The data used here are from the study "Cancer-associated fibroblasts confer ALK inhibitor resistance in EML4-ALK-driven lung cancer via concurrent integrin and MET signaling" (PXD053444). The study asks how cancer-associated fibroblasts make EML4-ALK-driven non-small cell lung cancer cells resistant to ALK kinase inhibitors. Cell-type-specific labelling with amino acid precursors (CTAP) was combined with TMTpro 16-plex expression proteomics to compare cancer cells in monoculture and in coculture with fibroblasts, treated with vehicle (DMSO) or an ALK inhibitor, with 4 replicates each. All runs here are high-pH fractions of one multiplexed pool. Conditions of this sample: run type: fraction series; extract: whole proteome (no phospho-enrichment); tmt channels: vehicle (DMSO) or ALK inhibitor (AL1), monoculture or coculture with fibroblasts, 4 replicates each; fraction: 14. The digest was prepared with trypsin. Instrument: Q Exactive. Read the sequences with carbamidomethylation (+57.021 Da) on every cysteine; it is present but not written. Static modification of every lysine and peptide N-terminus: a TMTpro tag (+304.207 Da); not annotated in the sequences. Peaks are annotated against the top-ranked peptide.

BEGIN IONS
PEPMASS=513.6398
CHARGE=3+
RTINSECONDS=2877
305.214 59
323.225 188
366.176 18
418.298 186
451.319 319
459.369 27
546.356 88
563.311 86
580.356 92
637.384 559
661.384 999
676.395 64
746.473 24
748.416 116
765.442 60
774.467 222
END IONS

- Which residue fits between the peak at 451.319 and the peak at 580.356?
  The interval measures 129.037 and matches glutamate (E), residue mass 129.043.

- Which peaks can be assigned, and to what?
  cleaved tag 305.214 | b1 418.298 | y1 451.319 | b2 546.356 | y2 580.356 | y3 637.384 | b3 661.384 | a4 746.473 | y4-NH3 748.416 | y4 765.442 | b4 774.467

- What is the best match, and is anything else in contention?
  LQDLQGEK (99%)

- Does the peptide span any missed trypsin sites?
  Zero.

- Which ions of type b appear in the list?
  b1, b2, b3 and b4.

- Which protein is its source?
  Protein diaphanous homolog 1 (DIAPH1, O60610), residues 513 to 520.

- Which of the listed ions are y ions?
  y1, y2, y3 and y4.